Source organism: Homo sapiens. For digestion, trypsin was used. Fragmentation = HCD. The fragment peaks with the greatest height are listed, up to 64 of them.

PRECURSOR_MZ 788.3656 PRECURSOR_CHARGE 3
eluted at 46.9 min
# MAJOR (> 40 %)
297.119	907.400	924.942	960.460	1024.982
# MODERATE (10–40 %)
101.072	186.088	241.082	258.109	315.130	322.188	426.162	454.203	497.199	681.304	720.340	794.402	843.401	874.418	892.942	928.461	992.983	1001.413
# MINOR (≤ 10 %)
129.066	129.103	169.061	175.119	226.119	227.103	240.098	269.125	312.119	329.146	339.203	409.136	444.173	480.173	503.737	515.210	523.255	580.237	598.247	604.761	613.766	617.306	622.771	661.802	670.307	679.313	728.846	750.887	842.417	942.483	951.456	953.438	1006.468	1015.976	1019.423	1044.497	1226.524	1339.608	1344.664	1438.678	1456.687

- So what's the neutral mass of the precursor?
  The m/z less the proton mass (1.00728), all multiplied by 3, is 2362.075 Da.

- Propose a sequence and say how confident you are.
  1. EGQEATC(cam)SRPQIVPEPM(ox)DFR - very strong

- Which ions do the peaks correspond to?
  907.400 y7 | 924.942 y15++ | 960.460 y16++ | 1024.982 y17++ | 297.119 b3-H2O | 874.418 y14++ | 322.188 y2 | 843.401 y7-CH4SO | 426.162 b4-H2O | 681.304 y5 | 892.942 y15-CH4SO++ | 454.203 y7++ | 101.072 immonium Q | 186.088 int GQ | 928.461 y16-CH4SO++ | 992.983 y17-CH4SO++ | 794.402 y13++ | 720.340 b13-NH3++ | 315.130 b3 | 258.109 int QE | 497.199 b5-H2O | 1001.413 b9-H2O | 444.173 b4 | 1006.468 y8 | 169.061 b2-H2O | 679.313 b12++ | 842.417 y14-CH4SO++ | 1019.423 b9 | 951.456 y16-H2O++ | 226.119 int PQ | 1015.976 y17-H2O++ | 670.307 b12-H2O++ | 750.887 y12++ | 1339.608 b12-H2O | 240.098 int QE-H2O | 227.103 int PE | 617.306 y5-CH4SO | 598.247 b6-H2O | 1226.524 b11-H2O | 515.210 b5 | 329.146 int QEA | 622.771 b11++ | 1456.687 b13 | 1438.678 b13-H2O | 339.203 int PQI | 1344.664 y11 | 728.846 b13++ | 503.737 y8++ | 175.119 y1 | 613.766 b11-H2O++

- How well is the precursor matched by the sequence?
  Theory gives m/z 788.3633; the error is then +2.9 ppm.